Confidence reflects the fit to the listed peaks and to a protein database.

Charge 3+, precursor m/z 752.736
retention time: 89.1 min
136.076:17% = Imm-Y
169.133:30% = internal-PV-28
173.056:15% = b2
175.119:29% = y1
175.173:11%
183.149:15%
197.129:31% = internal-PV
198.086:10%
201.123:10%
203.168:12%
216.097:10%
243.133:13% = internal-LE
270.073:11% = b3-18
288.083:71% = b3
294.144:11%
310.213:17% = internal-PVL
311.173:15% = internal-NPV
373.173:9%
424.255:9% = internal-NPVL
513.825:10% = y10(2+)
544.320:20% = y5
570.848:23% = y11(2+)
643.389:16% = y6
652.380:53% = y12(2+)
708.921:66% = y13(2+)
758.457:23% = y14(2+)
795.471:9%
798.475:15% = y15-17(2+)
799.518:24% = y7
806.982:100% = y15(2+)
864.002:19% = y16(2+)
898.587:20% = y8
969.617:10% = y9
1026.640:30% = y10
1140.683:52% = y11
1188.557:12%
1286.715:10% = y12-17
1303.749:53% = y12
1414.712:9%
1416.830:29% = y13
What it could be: {"DGDLENPVLYNGAVK(+28.03)VGAIQR": "strong"}
Modified residues: dimethylation on K15
Elemental formula: C99H162N28O32
Explained intensity: 88%
Backbone bonds with an ion: 15 of 20
Source protein: Endoplasmic reticulum resident protein 29 (Erp29, P57759)
Species: Mus musculus
Neutral mass: 2255.186 Da
Order not shown by the fragments: D1-G2, L4-E5, G17-Q20

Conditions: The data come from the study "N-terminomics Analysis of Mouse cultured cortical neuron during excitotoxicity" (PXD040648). The sample was prepared from Mus musculus. Conditions of this sample: strain: C57BL/6; material: primary cortical neurons (embryonic, 7 days in vitro); medium: neurobasal medium with B27; extract: N-terminal peptide enrichment (TAILS); fraction: fraction 2. Proteolytic enzyme: trypsin. Mass spectrometer LTQ Orbitrap, fragmentation HCD.